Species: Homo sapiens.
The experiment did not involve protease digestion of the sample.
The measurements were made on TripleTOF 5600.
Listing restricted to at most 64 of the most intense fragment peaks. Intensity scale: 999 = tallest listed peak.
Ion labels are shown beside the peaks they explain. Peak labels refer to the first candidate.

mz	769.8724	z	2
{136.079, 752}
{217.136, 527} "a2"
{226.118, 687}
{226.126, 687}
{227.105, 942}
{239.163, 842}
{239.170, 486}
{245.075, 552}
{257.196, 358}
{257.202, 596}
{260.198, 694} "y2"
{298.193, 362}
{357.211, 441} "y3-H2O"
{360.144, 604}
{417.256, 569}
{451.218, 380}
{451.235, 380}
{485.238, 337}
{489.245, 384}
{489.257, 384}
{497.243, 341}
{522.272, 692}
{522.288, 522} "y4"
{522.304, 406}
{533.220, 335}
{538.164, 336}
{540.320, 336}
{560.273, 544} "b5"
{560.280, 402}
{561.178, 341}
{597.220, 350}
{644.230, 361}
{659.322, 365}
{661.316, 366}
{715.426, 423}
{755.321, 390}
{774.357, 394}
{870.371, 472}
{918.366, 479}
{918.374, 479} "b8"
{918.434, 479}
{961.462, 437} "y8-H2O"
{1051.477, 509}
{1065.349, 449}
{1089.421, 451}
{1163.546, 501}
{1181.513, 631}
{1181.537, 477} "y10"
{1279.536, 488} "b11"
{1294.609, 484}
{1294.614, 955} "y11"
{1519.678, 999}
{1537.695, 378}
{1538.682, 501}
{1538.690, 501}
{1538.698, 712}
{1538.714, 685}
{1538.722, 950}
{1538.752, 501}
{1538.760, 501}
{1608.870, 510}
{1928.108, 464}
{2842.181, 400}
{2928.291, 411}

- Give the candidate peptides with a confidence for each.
  FPLSDENDVFDKL 99%

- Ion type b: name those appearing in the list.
  b5, b8 and b11.